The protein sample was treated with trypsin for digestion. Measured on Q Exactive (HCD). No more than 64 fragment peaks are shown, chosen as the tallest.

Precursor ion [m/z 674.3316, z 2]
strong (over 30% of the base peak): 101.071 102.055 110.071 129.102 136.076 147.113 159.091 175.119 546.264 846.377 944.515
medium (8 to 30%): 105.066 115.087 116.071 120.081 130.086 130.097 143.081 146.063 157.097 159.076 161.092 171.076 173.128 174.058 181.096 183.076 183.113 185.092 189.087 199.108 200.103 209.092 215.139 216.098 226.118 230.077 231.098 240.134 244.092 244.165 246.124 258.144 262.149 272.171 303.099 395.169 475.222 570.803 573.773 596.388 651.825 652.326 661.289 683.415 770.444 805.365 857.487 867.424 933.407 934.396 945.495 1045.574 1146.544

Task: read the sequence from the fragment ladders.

The precursor's neutral mass is 1346.649 Da, given m/z 674.3316 and charge 2+.

y ladder, starting at 19.018 for water plus a proton, read from the C-terminus:
y1 175.119: +156.101 = R
y2 272.171: +97.052 = P
y 596.388: +324.217 = an unresolved gap
y 683.415: +87.027 = S
y 770.444: +87.029 = S
y 857.487: +87.043 = S
y 944.515: +87.028 = S
y 1045.574: +101.059 = T
Step from the final y ion to the whole peptide (MH+): 302.08 = an unresolved gap

Series: b; read from: N-terminus; start: a proton (1.007):
b1 174.058: +173.051 = M with the terminal +42.01
b2 303.099: +129.041 = E

Putting the steps together: [Acetyl]-METSSSS[324.217]PR. This is not a full sequence.

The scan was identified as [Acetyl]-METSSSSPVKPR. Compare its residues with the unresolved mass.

- PVK: calculated 324.216, observed 324.217
Calculated mass 1346.650 Da; observed 1346.649 Da.

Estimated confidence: almost certain, 99%
Assignments:
y1 175.119
y2 272.171
y5 596.388
y6 683.415
y7 770.444
y8 857.487
y9 944.515
y10 1045.574
b1 174.058
b2 303.099
a1 146.063
immonium E 102.055